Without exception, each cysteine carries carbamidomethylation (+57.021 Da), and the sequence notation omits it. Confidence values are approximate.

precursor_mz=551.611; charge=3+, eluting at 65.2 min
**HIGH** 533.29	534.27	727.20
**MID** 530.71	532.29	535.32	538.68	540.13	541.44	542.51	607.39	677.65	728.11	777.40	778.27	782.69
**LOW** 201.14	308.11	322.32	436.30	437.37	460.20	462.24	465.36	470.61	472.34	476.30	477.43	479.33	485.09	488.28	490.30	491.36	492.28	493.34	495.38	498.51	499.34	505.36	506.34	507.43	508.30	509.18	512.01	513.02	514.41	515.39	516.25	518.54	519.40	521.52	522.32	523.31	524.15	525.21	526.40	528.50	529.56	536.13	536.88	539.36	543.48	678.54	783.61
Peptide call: SDPGLLTNTM(ox)DVFVK
Conf.: 0.60
Neutral mass: 1651.811 Da
Fragment matches:
492.28 y4
607.39 y5
677.65 y12^2+

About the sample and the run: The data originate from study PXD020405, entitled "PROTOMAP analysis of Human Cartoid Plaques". Origin (species): Homo sapiens. The study compares the proteome of ruptured (ulcerated) regions of human carotid atherosclerotic plaques with stable plaque tissue from the same specimens, using the PROTOMAP approach. Recorded for this sample: material: carotid atherosclerotic plaque tissue; clinical group: carotid atherosclerosis; method: SDS-PAGE in-gel tryptic digest, label-free LC-MS/MS; fraction: gel band 16. Digest: trypsin. Frag. method: CID. MS2 resolution: low (0.5 m/z tolerance).